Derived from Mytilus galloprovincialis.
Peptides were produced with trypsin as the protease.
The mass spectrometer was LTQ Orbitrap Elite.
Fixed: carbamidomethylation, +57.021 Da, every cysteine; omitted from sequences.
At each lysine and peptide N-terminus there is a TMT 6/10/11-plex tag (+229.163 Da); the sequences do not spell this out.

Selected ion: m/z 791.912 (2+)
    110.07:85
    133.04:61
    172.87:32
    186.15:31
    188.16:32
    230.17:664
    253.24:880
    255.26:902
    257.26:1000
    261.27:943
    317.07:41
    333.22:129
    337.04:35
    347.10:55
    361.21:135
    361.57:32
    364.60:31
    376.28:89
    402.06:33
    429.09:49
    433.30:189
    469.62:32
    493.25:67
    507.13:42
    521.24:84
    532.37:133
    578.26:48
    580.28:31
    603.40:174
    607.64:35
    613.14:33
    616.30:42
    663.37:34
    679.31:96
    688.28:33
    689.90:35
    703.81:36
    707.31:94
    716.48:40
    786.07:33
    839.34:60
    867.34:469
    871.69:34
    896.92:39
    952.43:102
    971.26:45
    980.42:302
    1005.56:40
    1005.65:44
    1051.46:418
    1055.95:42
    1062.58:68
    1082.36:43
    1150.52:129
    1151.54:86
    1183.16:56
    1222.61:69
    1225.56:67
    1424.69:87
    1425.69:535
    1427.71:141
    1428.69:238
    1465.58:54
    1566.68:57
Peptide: MCGECIAVGK, 0.99
Matched intensity: 38% | From protein: Integrin beta (MGAL_10B081460, A0A8B6DS00) | Location: 39-48 | Residues the ladder does not order: none
Assignments:
    110.07:85 = ?
    133.04:61 = immonium C(cam)
    172.87:32 = ?
    186.15:31 = ?
    188.16:32 = ?
    230.17:664 = whole tag
    253.24:880 = ?
    255.26:902 = ?
    257.26:1000 = ?
    261.27:943 = ?
    317.07:41 = ?
    333.22:129 = a1
    337.04:35 = ?
    347.10:55 = int(CGE)
    361.21:135 = b1
    361.57:32 = ?
    364.60:31 = ?
    376.28:89 = y1
    402.06:33 = ?
    429.09:49 = ?
    433.30:189 = y2
    469.62:32 = ?
    493.25:67 = a2
    507.13:42 = int(CGEC)
    521.24:84 = b2
    532.37:133 = y3
    578.26:48 = b3
    580.28:31 = ?
    603.40:174 = y4
    607.64:35 = ?
    613.14:33 = ?
    616.30:42 = ?
    663.37:34 = ?
    679.31:96 = a4
    688.28:33 = ?
    689.90:35 = ?
    703.81:36 = ?
    707.31:94 = b4
    716.48:40 = y5
    786.07:33 = ?
    839.34:60 = a5
    867.34:469 = b5
    871.69:34 = ?
    896.92:39 = ?
    952.43:102 = a6
    971.26:45 = ?
    980.42:302 = b6
    1005.56:40 = y7
    1005.65:44 = ?
    1051.46:418 = b7
    1055.95:42 = ?
    1062.58:68 = y8
    1082.36:43 = ?
    1150.52:129 = b8
    1151.54:86 = ?
    1183.16:56 = ?
    1222.61:69 = y9
    1225.56:67 = ?
    1424.69:87 = ?
    1425.69:535 = ?
    1427.71:141 = ?
    1428.69:238 = ?
    1465.58:54 = ?
    1566.68:57 = ?